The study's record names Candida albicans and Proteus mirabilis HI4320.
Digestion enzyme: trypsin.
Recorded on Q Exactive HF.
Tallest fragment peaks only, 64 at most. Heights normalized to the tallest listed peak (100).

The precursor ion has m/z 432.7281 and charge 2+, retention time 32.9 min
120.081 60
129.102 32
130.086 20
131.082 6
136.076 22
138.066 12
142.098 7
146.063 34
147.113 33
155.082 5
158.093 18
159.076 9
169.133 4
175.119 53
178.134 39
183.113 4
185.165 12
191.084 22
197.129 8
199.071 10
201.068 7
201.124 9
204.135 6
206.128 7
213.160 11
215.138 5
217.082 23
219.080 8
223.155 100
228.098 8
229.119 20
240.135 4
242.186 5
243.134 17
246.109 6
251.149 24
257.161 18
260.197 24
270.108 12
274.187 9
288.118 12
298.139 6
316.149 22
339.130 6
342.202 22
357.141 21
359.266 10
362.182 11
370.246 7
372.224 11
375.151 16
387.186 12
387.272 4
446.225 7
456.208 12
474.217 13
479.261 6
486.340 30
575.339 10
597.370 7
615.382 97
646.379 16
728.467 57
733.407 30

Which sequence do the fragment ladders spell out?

The 2+ precursor ion, m/z 432.7281, has neutral mass 863.442 Da.

The y series is read from the C-terminus and starts from water plus a proton (19.018):
y1 147.113: +128.095 = K
y2 260.197: +113.084 = L/I
y3 359.266: +99.069 = V
y5 575.339: +216.073 = a gap that fits D + T, or E + S (order open)
y6 646.379: +71.040 = A
y7 733.407: +87.028 = S
How far from the last y ion to MH+? 131.04 = M

Putting the steps together: MSA<216.073>VLK. This is not a full sequence. Mass does not tell L from I, so L stands for either.

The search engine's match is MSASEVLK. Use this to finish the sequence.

The gap of 216.073 is SE, calculated 216.075.
Whole peptide: calculated 863.442 Da, measured 863.442.

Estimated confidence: near certain
Fragment annotation: y1 (147.113) | y2 (260.197) | y3 (359.266) | y5 (575.339) | y6 (646.379) | y7 (733.407) | b2 (219.080) | y1-H2O (129.102) | y1-NH3 (130.086) | y2-H2O (242.186) | b2-H2O (201.068) | a2 (191.084)
Probable co-eluting peptide: HIEVIVR, charge 2, m/z 433.27; its peaks: y1 (175.119) | b2 (251.149) | y2 (274.187) | y3 (387.272) | b4 (479.261) | y4 (486.340) | y5 (615.382) | y6 (728.467)